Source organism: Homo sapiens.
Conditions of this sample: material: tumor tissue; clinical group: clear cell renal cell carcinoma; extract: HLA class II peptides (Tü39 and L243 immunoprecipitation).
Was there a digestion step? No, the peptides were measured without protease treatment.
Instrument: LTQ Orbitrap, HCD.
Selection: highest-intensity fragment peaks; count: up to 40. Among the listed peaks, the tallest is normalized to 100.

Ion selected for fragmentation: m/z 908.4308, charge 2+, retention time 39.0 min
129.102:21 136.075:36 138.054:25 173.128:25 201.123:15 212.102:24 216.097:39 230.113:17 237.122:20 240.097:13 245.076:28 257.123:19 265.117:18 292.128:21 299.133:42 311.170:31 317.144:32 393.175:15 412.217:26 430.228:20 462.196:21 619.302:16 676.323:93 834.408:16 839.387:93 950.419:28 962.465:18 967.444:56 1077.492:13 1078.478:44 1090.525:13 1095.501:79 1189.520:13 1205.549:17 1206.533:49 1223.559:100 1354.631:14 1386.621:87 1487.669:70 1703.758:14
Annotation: 619.302 -> y5, 676.323 -> y6, 839.387 -> y7, 967.444 -> y8, 1095.501 -> y9, 1223.559 -> y10, 1386.621 -> y11, 1487.669 -> y12, 201.123 -> b2, 430.228 -> b4, 245.076 -> y2-H2O, 950.419 -> y8-NH3, 1077.492 -> y9-H2O, 1078.478 -> y9-NH3, 1205.549 -> y10-H2O, 1206.533 -> y10-NH3, 311.170 -> b3-H2O, 412.217 -> b4-H2O, 173.128 -> a2, 212.102 -> internal QT-H2O, 216.097 -> internal SQ, 230.113 -> internal QT, 237.122 -> internal TY-CO, 257.123 -> internal QQ, 265.117 -> internal TY, 292.128 -> internal YQ, 299.133 -> internal SQT-H2O, 317.144 -> internal SQT, 393.175 -> internal QTY, 136.075 -> Imm-Y
Suggested sequence: ISQTYQQQYGRSLED
Posterior probability: 0.99
PTMs: none
Error: +1.9 ppm
Species: Homo sapiens
Order not shown by the fragments: I1-S2, R11-D15